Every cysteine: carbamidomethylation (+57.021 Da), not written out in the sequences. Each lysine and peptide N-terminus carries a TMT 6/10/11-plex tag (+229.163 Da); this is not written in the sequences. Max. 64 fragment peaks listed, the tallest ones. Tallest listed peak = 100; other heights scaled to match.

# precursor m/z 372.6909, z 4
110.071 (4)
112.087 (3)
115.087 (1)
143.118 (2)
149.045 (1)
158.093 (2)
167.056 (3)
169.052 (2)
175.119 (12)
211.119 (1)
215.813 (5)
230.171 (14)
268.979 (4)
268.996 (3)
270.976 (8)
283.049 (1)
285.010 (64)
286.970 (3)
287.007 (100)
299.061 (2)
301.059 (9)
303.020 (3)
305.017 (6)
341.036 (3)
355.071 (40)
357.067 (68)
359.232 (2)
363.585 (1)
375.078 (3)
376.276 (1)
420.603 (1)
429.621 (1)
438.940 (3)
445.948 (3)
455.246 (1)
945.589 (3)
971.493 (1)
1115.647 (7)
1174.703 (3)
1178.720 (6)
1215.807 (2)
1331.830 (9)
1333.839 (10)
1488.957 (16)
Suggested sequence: M[Oxidation]DSARPCLHR - toss-up
Fragment assignments:
m/z 175.119: y1
m/z 455.246: y7++
m/z 158.093: y1-NH3
m/z 110.071: H immonium
m/z 112.087: R-NH3 immonium
m/z 230.171: cleaved tag

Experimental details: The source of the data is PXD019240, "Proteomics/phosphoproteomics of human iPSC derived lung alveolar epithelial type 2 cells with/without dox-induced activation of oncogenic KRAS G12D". The sample was prepared from Homo sapiens. Sample conditions: strain: iPSC line with NKX2-1 GFP and SFTPC tdTomato reporters; material: iPSC-derived alveolar epithelial type 2 cells; genotype: doxycycline-inducible KRAS G12D in AAVS1; extract: whole proteome; tmt mix: doxycycline vs vehicle. The protease used was trypsin. Acquired on Q Exactive HF-X. Charge deconvolution was applied to those fragments whose charge was readable.